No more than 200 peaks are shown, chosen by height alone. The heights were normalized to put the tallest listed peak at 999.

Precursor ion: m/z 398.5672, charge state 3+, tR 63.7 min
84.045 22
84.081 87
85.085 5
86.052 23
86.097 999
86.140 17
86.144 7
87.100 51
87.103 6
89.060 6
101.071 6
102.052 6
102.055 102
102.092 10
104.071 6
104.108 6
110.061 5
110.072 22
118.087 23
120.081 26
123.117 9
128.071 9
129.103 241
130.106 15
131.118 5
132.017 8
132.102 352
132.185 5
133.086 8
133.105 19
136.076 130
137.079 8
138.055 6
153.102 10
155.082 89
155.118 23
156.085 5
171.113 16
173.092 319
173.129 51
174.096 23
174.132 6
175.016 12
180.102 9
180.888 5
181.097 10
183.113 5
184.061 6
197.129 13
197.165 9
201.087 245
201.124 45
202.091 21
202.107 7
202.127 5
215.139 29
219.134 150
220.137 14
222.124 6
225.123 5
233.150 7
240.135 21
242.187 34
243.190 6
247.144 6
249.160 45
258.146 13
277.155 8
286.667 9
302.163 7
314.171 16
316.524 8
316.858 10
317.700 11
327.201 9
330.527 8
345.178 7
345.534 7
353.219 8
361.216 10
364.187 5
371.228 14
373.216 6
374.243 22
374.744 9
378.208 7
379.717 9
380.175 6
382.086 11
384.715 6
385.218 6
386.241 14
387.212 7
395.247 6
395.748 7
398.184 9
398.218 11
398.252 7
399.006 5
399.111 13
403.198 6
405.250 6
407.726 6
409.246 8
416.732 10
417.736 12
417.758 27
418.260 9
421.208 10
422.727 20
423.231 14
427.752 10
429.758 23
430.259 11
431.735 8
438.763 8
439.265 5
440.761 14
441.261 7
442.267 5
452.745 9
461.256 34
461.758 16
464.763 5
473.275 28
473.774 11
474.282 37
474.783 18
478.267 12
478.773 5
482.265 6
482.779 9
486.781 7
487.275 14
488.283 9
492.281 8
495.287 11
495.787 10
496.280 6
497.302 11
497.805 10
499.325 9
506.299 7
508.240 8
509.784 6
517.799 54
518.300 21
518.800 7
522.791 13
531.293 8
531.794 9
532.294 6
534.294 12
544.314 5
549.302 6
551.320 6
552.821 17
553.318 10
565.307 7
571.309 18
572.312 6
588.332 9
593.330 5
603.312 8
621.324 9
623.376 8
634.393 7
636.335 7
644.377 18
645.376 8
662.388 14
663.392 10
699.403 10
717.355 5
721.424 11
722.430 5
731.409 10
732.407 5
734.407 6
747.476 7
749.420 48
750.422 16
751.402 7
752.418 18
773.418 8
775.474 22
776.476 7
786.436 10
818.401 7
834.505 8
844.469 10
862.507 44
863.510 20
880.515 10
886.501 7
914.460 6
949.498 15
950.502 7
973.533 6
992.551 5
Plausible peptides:
1. AELKEKYISL: high
Modified residues: none
Formula: C55H92N12O17
Theoretical neutral mass: 1192.6703 Da
Error: +7.9 ppm
Explained intensity: 61%
Bonds covered: 8 of 9
From protein: GRIP and coiled-coil domain-containing protein 1 (GCC1, Q96CN9)
Residues: 525-534
Taxon: Homo sapiens
Neutral mass: 1192.680 Da
Order not shown by the fragments: A1-E2
Ions assigned: 86.10 -> imm. L/I, 132.10 -> y1, 173.09 -> a2, 201.09 -> b2, 219.13 -> y2, 136.08 -> imm. Y, 102.06 -> imm. E, 84.08 -> imm. K-NH3, 87.10 -> imm. L/I M+1, 201.12 -> y2-H2O, 862.51 -> y7-H2O, 242.19 -> internal LK, 174.10 -> a2 M+1, 84.05 -> imm. E-H2O, 240.14 -> internal KE-H2O, 202.09 -> b2 M+1, 863.51 -> y7-H2O M+1, 133.11 -> y1 M+1, 752.42 -> y6, 571.31 -> b5, 552.82 -> y9-H2O++, 314.17 -> b3, 440.76 -> y7++, 386.24 -> internal KEK, 220.14 -> y2 M+1, 371.23 -> internal ELK, 258.15 -> internal KE, 522.79 -> b9-H2O++, 534.29 -> internal EKYI, 497.30 -> y8++, 495.29 -> y4, 421.21 -> internal EKY, 497.81 -> y8++ M+1, 699.40 -> b6, 553.32 -> y9-H2O++ M+1, 880.52 -> y7, 531.79 -> b9++, 499.33 -> internal LKEK, 277.16 -> b5-H2O++, 492.28 -> internal KYIS, 353.22 -> internal ELK-H2O, 431.74 -> b7++, 137.08 -> imm. Y M+1, 623.38 -> y5, 441.26 -> y7++ M+1, 549.30 -> internal KEKY, 532.29 -> b9++ M+1, 403.20 -> internal EKY-H2O, 405.25 -> internal KYI, 572.31 -> b5 M+1, 243.19 -> internal LK M+1, 734.41 -> y6-H2O, 85.09 -> imm. K-NH3 M+1, 202.13 -> y2-H2O M+1, 364.19 -> internal YIS

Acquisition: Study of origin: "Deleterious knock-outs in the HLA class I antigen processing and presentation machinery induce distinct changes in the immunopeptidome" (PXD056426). The sample is from Homo sapiens. Recorded for this sample: strain: HAP1; material: cultured cells; extract: HLA class I immunopeptides (W6/32 immunoprecipitation). A protease was not used on the sample before the peptides were measured. Setup: Q Exactive HF, HCD.